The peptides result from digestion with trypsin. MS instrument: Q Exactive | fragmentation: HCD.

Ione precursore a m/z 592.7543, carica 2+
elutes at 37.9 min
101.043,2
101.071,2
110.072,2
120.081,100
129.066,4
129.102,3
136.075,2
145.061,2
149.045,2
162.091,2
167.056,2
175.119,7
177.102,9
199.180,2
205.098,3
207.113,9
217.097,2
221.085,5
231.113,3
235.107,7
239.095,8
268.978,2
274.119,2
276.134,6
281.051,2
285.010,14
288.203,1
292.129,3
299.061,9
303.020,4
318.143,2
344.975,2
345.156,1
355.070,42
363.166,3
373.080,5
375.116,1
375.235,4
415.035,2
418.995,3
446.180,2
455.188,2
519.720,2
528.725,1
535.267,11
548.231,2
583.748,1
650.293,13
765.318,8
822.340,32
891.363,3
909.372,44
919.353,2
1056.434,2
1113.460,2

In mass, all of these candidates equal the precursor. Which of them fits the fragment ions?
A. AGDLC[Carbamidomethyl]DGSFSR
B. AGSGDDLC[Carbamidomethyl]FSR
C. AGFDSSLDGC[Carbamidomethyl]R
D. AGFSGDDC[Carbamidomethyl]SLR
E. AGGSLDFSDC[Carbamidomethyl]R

D - AGFSGDDC[Carbamidomethyl]SLR. Matched fragment ions of the b and y series: 5 for A, 5 for B, 8 for C, 15 for D and 5 for E.

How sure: 0.99
Annotated peaks: 101.071 (a2); 120.081 (immonium F); 129.066 (b2); 145.061 (internal-SG); 175.119 (y1); 177.102 (internal-GF-CO); 205.098 (internal-GF); 207.113 (internal-FS-CO); 217.097 (internal-FS-H2O); 235.107 (internal-FS); 274.119 (internal-GFS-H2O); 276.134 (b3); 288.203 (y2); 292.129 (internal-GFS); 345.156 (b4-H2O); 363.166 (b4); 375.116 (internal-SGDD); 375.235 (y3); 446.180 (y8-H2O++); 455.188 (y8++); 519.720 (y9-H2O++); 528.725 (y9++); 535.267 (y4); 548.231 (y10-H2O++); 583.748 (parent-H2O++); 650.293 (y5); 765.318 (y6); 822.340 (y7); 891.363 (y8-H2O); 909.372 (y8); 1056.434 (y9); 1113.460 (y10)